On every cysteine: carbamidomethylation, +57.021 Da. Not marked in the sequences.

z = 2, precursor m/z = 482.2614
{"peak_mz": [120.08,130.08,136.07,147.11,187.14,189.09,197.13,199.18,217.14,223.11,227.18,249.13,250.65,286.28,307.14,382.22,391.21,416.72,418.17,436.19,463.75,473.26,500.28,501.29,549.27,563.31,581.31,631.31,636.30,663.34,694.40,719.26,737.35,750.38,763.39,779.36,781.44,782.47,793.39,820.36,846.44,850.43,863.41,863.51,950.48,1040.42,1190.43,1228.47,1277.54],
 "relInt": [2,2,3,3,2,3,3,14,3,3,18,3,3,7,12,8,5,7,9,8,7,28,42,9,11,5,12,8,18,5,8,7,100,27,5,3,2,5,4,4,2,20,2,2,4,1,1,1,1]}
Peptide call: LLTSLECK (confidence 99%)
Modified residues: only the fixed ones | Theoretical neutral mass: 962.5107 Da | Error: -2.5 ppm | Backbone bonds with an ion: 7 of 7 | Order not shown by the fragments: none
Fragment ions: 147.11: y1 | 307.14: y2 | 436.19: y3 | 549.27: y4 | 636.30: y5 | 737.35: y6 | 850.43: y7 | 227.18: b2 | 418.17: y3-H2O | 416.72: y7-H2O++ | 199.18: a2 | 473.26: parent-H2O++ | 189.09: internal TS

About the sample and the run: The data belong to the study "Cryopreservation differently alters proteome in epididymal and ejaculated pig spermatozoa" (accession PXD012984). Source species: Sus scrofa domesticus. Conditions of this sample: material: spermatozoa. The proteins underwent trypsin digestion. Instrument = TripleTOF 5600.